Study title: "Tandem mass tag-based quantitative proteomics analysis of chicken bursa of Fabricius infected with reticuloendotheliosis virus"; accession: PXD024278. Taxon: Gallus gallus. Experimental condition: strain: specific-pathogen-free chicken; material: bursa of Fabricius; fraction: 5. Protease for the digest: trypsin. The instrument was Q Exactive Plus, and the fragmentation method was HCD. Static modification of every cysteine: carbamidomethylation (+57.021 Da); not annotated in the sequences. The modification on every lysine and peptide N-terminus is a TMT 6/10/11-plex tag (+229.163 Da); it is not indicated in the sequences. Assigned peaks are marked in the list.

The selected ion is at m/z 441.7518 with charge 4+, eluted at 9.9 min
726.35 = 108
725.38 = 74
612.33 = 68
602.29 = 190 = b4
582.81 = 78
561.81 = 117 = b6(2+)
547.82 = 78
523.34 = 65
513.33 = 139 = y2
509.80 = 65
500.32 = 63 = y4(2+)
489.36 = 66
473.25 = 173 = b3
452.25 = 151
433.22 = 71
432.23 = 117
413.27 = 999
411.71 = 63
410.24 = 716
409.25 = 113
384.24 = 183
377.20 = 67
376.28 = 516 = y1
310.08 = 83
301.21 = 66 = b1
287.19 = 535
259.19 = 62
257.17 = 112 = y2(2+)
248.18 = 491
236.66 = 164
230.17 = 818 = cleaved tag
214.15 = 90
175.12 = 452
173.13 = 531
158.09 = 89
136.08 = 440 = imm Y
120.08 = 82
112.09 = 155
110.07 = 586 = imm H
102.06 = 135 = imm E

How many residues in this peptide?
9 residues.

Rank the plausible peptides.
AGDEYKEHK
Match probability: 0.99

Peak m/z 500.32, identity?
m/z 500.32 is assigned as y4(2+), that is, the last 4 residues (KEHK), charge 2+.

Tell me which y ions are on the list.
y1, y2 and y4.